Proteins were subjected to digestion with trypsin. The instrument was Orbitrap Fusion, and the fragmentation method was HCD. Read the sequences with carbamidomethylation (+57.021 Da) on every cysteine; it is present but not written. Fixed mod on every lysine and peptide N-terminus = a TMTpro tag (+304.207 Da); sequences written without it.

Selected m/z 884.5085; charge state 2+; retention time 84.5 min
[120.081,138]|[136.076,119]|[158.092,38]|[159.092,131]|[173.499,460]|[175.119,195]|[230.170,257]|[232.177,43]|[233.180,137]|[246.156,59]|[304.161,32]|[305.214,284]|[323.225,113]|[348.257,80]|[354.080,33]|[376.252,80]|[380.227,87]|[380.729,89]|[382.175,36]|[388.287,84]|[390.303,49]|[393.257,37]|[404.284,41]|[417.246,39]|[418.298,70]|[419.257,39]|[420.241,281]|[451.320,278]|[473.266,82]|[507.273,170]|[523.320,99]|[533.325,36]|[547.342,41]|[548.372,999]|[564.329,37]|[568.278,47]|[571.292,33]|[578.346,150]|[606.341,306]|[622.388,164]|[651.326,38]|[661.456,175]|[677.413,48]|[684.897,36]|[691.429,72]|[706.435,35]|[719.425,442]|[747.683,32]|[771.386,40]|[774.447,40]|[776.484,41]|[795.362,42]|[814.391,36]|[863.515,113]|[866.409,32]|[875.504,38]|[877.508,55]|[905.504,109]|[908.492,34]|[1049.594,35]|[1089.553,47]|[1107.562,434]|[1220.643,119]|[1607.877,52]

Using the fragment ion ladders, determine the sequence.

With m/z 884.5085 and charge 2+, the precursor has a neutral mass of 1767.002 Da.

Reading the y ions from the C-terminus, with water plus a proton (19.018) as the start:
y1 451.320: +432.302 = K(+304.21)
y2 548.372: +97.052 = P
y3 661.456: +113.084 = L/I
y4 776.484: +115.028 = D
y5 863.515: +87.031 = S
y6 1049.594: +186.079 = W
Mass difference, last y ion to MH+: 718.42 = an unassigned stretch

Stepping through the b ions from the N-terminus, beginning from a proton (1.007):
b1 420.241: +419.234 = D with the terminal +304.21
b2 507.273: +87.032 = S
b3 606.341: +99.068 = V
b4 719.425: +113.084 = L/I
b5 905.504: +186.079 = W
b7 1107.562: +202.058 = maybe A + M, or D + S; order not shown
b8 1220.643: +113.081 = L/I
From the final b ion to the full peptide (MH+, water subtracted): 529.36 = maybe K(+304.21) + P; order not shown

Peptide: DSVLWSDIPK | calculated mass: 1767.006 Da. The masses do not tell L from I, so that choice is not read from the ladders.

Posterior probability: 0.99
Peak annotations: 451.320 -> y1, 548.372 -> y2, 661.456 -> y3, 776.484 -> y4, 863.515 -> y5, 1049.594 -> y6, 420.241 -> b1, 507.273 -> b2, 606.341 -> b3, 719.425 -> b4, 905.504 -> b5, 1107.562 -> b7, 1220.643 -> b8, 1089.553 -> b7-H2O, 578.346 -> a3, 691.429 -> a4, 877.508 -> a5, 875.504 -> precursor-H2O++, 159.092 -> W immonium, 305.214 -> tag ion